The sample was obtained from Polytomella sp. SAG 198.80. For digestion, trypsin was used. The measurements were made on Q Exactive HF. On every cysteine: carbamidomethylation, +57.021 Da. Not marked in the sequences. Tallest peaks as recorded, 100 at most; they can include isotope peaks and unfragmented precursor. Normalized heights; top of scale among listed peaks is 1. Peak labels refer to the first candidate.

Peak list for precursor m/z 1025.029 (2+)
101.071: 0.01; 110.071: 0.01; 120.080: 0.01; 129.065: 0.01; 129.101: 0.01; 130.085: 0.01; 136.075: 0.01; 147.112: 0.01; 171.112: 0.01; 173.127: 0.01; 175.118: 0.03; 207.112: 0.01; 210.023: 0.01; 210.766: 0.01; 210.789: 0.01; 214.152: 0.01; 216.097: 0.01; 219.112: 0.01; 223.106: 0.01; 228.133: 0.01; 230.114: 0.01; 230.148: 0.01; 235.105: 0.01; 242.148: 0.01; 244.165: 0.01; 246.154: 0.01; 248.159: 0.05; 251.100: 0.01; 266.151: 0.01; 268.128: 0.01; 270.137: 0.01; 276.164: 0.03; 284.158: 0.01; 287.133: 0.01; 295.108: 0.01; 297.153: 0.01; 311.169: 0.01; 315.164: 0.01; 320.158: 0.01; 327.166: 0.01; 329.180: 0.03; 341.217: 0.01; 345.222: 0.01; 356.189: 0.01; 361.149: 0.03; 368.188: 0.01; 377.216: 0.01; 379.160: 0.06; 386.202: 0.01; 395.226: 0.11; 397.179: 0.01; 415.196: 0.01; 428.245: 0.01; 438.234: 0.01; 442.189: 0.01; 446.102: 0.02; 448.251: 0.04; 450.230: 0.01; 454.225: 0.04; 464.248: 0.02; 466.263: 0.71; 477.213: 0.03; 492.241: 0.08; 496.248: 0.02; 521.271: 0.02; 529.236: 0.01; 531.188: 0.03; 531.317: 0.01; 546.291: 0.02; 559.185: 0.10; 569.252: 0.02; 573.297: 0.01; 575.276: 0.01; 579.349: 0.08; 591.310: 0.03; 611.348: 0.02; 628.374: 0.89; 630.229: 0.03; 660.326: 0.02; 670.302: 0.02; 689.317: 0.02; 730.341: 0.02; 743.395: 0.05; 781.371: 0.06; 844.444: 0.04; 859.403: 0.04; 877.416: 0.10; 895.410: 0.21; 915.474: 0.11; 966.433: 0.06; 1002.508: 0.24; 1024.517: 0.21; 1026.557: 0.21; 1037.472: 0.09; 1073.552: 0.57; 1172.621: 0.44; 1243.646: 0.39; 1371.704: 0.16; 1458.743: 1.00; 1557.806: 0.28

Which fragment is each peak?
y15: 1458.743
y6: 628.374
y11: 1073.552
y12: 1172.621
y13: 1243.646
y16: 1557.806
y10: 1002.508
y14: 1371.704
y9: 915.474
b4: 492.241
b3: 379.160
y7: 743.395
y8: 844.444
b3-H2O: 361.149
y1: 175.118
b5: 591.310
SQL internal: 329.180
y6-NH3: 611.348
a4: 464.248
b6-H2O: 660.326
y3: 345.222
y5: 531.317
VSQ internal: 315.164
SQ internal: 216.097
SQLV internal: 428.245
b5-H2O: 573.297
SQL-H2O internal: 311.169
VSQA internal: 386.202
QL internal: 242.148
VSQ-H2O internal: 297.153
Imm-Q: 101.071
SQA internal: 287.133
Imm-Y: 136.075
QLV internal: 341.217
y2: 246.154
b2: 251.100
PSV internal: 284.158
ASA internal: 230.114
a2: 223.106
QL-CO internal: 214.152
AV internal: 171.112

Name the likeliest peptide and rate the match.
YSQLVSQAVASATDPSVVAR (very strong, 99%)